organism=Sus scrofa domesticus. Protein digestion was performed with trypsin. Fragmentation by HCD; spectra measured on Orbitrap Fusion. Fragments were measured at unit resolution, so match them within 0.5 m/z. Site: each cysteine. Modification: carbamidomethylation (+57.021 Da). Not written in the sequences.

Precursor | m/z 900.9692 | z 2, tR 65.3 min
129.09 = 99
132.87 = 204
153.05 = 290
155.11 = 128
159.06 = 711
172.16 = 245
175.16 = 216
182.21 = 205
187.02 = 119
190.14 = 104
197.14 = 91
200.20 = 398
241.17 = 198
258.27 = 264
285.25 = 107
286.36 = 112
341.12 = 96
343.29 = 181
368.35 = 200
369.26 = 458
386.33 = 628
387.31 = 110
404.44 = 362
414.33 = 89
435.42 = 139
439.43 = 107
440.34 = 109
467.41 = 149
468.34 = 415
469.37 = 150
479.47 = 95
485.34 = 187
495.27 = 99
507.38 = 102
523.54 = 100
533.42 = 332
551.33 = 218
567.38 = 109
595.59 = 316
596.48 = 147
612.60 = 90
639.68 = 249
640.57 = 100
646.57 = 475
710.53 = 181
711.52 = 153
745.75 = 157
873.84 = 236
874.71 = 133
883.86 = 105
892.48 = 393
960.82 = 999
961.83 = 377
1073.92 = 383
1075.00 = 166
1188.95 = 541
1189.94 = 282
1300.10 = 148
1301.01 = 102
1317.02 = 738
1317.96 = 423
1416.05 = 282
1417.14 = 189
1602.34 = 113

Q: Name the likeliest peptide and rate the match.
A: QAWVQDISQVLETQR
Certainty: 0.99
Other contenders: none in contention

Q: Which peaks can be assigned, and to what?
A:
immonium W: 159.06
a2: 172.16
y1: 175.16
b2-H2O: 182.21
b2: 200.20
y2-NH3: 286.36
b3-H2O: 368.35
b3-NH3: 369.26
b3: 386.33
b3 M+1: 387.31
y3: 404.44
b4-H2O: 467.41
b4-NH3: 468.34
b4-NH3 M+1: 469.37
b4: 485.34
y4: 533.42
y5: 646.57
b6-H2O: 710.53
y6: 745.75
y7: 873.84
y7 M+1: 874.71
y8: 960.82
y8 M+1: 961.83
y9: 1073.92
y9 M+1: 1075.00
y10: 1188.95
y10 M+1: 1189.94
y11: 1317.02
y11 M+1: 1317.96
y12: 1416.05
y12 M+1: 1417.14

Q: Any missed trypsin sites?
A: It has none.